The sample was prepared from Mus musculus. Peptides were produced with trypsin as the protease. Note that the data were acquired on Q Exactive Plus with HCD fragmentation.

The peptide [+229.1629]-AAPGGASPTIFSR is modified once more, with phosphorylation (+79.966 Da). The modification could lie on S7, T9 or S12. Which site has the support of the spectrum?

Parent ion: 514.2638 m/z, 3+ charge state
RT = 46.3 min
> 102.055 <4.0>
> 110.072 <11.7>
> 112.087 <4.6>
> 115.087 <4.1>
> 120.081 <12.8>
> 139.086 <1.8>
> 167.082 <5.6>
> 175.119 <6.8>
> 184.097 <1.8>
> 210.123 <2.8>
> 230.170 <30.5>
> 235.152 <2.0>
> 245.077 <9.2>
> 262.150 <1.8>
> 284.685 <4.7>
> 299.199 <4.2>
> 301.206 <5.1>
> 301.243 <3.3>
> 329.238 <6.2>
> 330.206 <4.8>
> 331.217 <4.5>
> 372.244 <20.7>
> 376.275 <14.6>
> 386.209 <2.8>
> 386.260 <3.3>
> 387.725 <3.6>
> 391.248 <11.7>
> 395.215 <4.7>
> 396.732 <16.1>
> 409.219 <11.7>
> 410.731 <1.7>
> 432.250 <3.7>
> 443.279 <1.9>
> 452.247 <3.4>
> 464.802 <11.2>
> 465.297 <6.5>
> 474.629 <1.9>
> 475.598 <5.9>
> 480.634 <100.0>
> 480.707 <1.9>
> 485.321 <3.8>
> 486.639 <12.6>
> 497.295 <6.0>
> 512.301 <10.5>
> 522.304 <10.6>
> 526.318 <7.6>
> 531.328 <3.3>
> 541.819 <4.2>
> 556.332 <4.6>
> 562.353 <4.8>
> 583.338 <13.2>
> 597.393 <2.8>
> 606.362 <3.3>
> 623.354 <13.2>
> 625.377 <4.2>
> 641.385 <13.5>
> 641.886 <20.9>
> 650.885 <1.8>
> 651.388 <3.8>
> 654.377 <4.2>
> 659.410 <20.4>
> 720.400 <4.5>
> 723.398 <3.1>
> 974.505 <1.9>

site: S7 | peptide: [+229.1629]-AAPGGAS[+79.9663]PTIFSR. Placement on S7 fits y5 at 623.354 and y6 at 720.400; placement on T9 does not. Modification at S7 explains y3 at 409.219, y4 at 522.304 and y5 at 623.354; modification at S12 does not.

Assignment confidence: secure
Peak labels: 175.119 is y1; 262.150 is y2; 409.219 is y3; 522.304 is y4; 623.354 is y5; 720.400 is y6; 301.206 is b1; 372.244 is b2; 526.318 is b4; 583.338 is b5; 654.377 is b6; 395.215 is y7-H3PO4++; 974.505 is y10-H3PO4; 723.398 is b7-H3PO4; 112.087 is imm. R-NH3; 120.081 is imm. F; 230.170 is cleaved tag